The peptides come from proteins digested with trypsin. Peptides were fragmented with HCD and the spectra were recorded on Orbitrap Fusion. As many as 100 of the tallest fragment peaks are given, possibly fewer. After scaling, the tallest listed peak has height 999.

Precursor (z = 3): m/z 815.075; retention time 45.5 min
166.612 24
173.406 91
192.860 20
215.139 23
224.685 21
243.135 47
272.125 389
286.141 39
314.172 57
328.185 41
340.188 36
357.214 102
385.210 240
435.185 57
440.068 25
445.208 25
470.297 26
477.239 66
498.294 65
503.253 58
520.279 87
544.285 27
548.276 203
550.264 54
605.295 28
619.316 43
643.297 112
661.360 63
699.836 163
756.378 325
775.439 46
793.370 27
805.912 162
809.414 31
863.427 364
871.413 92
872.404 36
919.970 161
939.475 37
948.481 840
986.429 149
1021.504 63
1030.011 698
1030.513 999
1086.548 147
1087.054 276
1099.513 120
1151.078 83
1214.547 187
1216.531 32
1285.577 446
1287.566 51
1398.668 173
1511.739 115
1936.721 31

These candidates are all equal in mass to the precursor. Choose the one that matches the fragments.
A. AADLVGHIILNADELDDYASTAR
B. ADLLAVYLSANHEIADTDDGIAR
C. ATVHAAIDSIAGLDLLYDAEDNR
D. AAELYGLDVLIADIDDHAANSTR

Select D (AAELYGLDVLIADIDDHAANSTR). Count of matched b and y ions: 2 for A, 1 for B, 1 for C and 24 for D.

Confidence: almost certain
Peak labels: {"y4": 477.239, "y6": 619.316, "y7": 756.378, "y8": 871.413, "y9": 986.429, "y10": 1099.513, "y10²⁺": 550.264, "y11": 1214.547, "y12": 1285.577, "y12²⁺": 643.297, "y13": 1398.668, "y13²⁺": 699.836, "y14": 1511.739, "y15²⁺": 805.912, "y16²⁺": 863.427, "y17²⁺": 919.970, "y19²⁺": 1030.011, "y20²⁺": 1086.548, "y21²⁺": 1151.078, "b3": 272.125, "b4": 385.210, "b5": 548.276, "b6": 605.295, "b18²⁺": 948.481, "y19-NH3²⁺": 1021.504, "b18-H2O²⁺": 939.475, "a4": 357.214, "a5": 520.279, "precursor-NH3³⁺": 809.414, "int EL-CO": 215.139, "int EL": 243.135, "int GLD": 286.141, "int AEL": 314.172, "int LDV": 328.185, "y19²⁺ isotope": 1030.513, "y20²⁺ isotope": 1087.054}